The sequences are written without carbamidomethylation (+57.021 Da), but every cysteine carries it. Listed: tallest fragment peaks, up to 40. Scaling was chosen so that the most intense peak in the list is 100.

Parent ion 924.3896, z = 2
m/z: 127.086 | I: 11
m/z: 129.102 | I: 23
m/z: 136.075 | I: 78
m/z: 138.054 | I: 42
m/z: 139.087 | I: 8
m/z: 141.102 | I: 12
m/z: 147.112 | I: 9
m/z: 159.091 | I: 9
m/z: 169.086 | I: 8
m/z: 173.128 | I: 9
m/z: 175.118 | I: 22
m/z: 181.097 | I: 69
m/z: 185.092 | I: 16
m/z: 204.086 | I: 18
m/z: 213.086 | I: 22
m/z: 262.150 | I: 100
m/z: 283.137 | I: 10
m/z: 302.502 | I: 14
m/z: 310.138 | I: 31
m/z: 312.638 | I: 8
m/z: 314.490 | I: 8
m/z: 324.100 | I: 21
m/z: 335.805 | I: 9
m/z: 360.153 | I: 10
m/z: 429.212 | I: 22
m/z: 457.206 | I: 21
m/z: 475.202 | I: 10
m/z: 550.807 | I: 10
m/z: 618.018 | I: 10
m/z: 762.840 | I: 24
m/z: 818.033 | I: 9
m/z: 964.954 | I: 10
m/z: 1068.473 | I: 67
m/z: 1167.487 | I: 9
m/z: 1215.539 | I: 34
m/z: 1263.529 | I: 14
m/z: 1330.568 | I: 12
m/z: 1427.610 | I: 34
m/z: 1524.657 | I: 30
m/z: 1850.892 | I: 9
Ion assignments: 175.118 is y1 +R, 262.150 is y2 +S, 1068.473 is y9, 1215.539 is y10 +F, 1330.568 is y11 +D, 1427.610 is y12 +P, 762.840 is y13^2 +P, 324.100 is b2 +YC, 360.153 is y3-17, 185.092 is internal PS, 213.086 is internal PD, 310.138 is internal PPD, 457.206 is internal PPDF, 136.075 is imm Y
Proposed peptides:
  YCPPDFPSALYCDSR (99%)
Molecular formula: C81H114N20O26S2 | Mass error: -0.4 ppm | Matched intensity: 55% | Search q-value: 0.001 | From protein: Prolargin (PRELP, P51888) | Position in protein: 78-92 | Specificity: one end was not made by the enzyme | Residues whose order the peaks leave open: Y1-C2, P7-D13

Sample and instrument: The biological source of the sample is Homo sapiens. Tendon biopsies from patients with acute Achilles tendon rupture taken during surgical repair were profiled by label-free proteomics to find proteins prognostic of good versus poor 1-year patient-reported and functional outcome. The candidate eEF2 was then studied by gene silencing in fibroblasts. Sample conditions: material: Achilles tendon biopsy; clinical group: acute Achilles tendon rupture; method: C18 nanoLC, Q Exactive HF, data-dependent HCD. The digesting enzyme was trypsin. Peptides were fragmented with HCD.